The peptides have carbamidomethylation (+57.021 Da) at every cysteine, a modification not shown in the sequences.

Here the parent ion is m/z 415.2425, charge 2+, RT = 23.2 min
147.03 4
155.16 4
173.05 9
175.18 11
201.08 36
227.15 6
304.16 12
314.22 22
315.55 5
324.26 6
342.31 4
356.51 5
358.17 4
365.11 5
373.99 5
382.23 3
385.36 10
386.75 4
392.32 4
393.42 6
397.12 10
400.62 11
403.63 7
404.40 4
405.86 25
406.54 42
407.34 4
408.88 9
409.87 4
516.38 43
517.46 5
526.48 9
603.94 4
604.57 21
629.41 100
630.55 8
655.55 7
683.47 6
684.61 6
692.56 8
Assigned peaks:
mz,ion
173.05,a2
175.18,y1
201.08,b2
304.16,y2
314.22,b3
406.54,precursor-H2O 2+
516.38,y4
517.46,y4 isotope
526.48,b5
629.41,y5
630.55,y5 isotope
655.55,b6
Potential peptides:
* AELVLER	0.60
Neutral mass: 828.470 Da

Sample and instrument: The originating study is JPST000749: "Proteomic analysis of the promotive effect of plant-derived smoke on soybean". Recorded for this sample: organism: Glycine max (soybean). Enzymatic digestion was performed using trypsin. These spectra were measured on LTQ Orbitrap. Expect fragment mass errors of up to 0.5 m/z.